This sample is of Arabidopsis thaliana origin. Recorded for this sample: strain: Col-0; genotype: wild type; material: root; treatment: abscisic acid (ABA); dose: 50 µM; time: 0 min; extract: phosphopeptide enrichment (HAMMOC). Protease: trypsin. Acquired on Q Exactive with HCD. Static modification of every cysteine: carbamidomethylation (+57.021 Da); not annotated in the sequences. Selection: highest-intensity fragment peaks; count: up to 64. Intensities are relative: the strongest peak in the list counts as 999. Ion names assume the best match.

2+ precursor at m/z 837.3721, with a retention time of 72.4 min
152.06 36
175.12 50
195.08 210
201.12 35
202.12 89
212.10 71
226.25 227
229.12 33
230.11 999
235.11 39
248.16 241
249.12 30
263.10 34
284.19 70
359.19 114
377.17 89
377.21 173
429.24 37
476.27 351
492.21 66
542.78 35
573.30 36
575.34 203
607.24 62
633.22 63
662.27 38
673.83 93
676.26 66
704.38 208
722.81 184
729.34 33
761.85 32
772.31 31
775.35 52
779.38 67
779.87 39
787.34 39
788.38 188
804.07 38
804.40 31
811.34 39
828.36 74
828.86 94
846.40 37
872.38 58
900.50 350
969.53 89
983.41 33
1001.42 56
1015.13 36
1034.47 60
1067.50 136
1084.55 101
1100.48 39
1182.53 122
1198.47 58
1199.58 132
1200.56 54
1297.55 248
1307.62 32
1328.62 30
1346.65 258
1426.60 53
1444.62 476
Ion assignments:
| m/z | ion |
|---|---|
| 201.12 | internal VE-CO |
| 202.12 | a2+ |
| 212.10 | b2-H2O+ |
| 229.12 | internal VE |
| 230.11 | b2+ |
| 235.11 | internal FD-CO |
| 248.16 | y2+ |
| 263.10 | internal FD |
| 359.19 | y3-H2O+ |
| 377.21 | y3+ |
| 476.27 | y4+ |
| 492.21 | b4+ |
| 542.78 | y10-H3PO4++ |
| 575.34 | y5+ |
| 607.24 | b5+ |
| 673.83 | y12-H3PO4++ |
| 676.26 | b6-H3PO4+ |
| 704.38 | y6+ |
| 722.81 | y12++ |
| 788.38 | precursor-H3PO4++ |
| 828.36 | precursor-H2O++ |
| 828.86 | precursor-NH3++ |
| 872.38 | b8-H3PO4+ |
| 900.50 | y8+ |
| 969.53 | y9-H3PO4+ |
| 1001.42 | b9-H3PO4+ |
| 1067.50 | y9+ |
| 1084.55 | y10-H3PO4+ |
| 1100.48 | b10-H3PO4+ |
| 1182.53 | y10+ |
| 1198.47 | b10+ |
| 1199.58 | y11-H3PO4+ |
| 1346.65 | y12-H3PO4+ |
| 1444.62 | y12+ |
Best match: TQFDDS[+79.9663]PVEVVETK (prob. 0.99)
Share of listed intensity explained: 74%
Backbone bonds with an ion: 9 of 13